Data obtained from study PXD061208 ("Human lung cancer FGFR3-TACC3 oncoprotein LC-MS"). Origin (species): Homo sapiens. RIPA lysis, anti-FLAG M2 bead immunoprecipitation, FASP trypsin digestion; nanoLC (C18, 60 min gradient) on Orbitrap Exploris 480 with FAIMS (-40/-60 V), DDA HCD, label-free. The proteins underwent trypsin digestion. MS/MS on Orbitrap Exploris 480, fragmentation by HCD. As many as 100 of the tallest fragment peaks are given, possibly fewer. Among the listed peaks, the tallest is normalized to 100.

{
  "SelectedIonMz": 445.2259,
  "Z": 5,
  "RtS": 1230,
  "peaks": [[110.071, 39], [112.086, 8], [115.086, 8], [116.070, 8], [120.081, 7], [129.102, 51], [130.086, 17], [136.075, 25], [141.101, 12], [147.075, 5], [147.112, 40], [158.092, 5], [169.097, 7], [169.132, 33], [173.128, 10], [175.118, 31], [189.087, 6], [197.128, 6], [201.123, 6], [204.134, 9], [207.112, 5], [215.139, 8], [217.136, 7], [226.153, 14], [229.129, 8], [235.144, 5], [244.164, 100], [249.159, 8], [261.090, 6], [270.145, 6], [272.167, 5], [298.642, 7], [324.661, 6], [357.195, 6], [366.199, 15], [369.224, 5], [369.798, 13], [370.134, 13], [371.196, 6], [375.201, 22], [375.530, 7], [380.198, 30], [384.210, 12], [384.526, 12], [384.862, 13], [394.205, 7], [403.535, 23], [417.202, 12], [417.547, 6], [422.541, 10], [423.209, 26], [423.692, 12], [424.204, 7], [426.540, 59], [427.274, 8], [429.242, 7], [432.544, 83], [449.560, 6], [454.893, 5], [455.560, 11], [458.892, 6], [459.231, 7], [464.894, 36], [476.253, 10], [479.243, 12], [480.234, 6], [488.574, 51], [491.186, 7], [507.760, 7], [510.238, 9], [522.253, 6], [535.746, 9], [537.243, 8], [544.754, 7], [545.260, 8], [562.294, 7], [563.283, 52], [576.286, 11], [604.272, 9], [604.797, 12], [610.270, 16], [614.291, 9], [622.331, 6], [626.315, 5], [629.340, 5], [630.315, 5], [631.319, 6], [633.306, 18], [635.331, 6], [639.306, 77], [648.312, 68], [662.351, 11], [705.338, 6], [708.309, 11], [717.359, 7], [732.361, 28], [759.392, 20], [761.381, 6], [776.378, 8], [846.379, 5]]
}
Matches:
1) PSRPPSHPSAHGSPAPVSTMPK (confidence 99%)
Calculated monoisotopic mass: 2221.1062 Da; Error: -5.9 ppm; Cleavages seen: 14 of 21; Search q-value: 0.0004; Protein match: Ataxin-2 (ATXN2, Q99700); Protein positions: 592-613; Taxon: Homo sapiens; Measured neutral mass: 2221.093 Da
Annotated peaks: {"y_1 +K": 147.112, "y_2 +P": 244.164, "y_3 +M": 375.201, "y_4 +T": 476.253, "y_5 +S": 563.283, "y_6 +V": 662.351, "b_6": 622.331, "b_7 +H": 759.392, "b_7++": 380.198, "b_10++ +PSA": 507.760, "b_11++ +H": 576.286, "b_11+++": 384.526, "b_12++ +G": 604.797, "b_12+++": 403.535, "b_13++ +S": 648.312, "b_13+++": 432.544, "b_14+++ +P": 464.894, "b_15++ +A": 732.361, "b_15+++": 488.574, "y_1-H2O": 129.102, "y_1-NH3": 130.086, "y_2-H2O": 226.153, "y_3-H2O": 357.195, "y_4-NH3": 459.231, "y_13-H2O++": 631.319, "b_7-H2O++": 371.196, "b_13-H2O++": 639.306, "internal-PA-CO": 141.101, "internal-PA": 169.097, "internal-PV-CO": 169.132, "internal-ST": 189.087, "internal-PV": 197.128, "internal-PSAHGS": 537.243, "immonium H": 110.071, "immonium R-NH3": 112.086, "b_11+++ isotope": 384.862}